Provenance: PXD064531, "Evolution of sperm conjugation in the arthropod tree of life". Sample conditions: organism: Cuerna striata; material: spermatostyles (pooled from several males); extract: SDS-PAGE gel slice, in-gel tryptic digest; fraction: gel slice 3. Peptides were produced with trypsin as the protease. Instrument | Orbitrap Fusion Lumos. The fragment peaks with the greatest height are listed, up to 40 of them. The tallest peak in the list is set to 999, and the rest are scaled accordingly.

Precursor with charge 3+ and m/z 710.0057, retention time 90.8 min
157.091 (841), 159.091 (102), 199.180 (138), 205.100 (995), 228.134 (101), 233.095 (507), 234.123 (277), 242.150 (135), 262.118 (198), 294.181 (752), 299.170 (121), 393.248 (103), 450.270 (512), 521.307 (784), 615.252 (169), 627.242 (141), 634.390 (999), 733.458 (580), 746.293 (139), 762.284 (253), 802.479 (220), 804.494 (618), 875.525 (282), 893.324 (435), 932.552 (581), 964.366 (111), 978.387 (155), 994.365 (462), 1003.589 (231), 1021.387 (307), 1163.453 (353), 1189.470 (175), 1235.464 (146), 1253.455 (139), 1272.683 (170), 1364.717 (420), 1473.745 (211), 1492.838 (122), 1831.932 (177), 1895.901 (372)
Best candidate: TMMYQHADM(+15.99)AGAAVIAGVFK
ID confidence: 65%
Could also be: TMM(+15.99)YQHADMAGAAVIAGVFK, probability 35%
The peaks do not settle the modification site.
Precursor neutral mass: 2126.995 Da
Peak annotations for the first candidate:
mz,ion
205.100,a2
228.134,internal-AGV
233.095,b2
242.150,internal-AAV
294.181,y2
299.170,internal-GAAV
393.248,y3
450.270,y4
521.307,y5
627.242,b11 2+
634.390,y6
733.458,y7
804.494,y8
875.525,y9
932.552,y10
1003.589,y11
1189.470,b11-CH4SO
1235.464,b11-H2O
1272.683,y14-CH4SO
1473.745,y15
1895.901,y18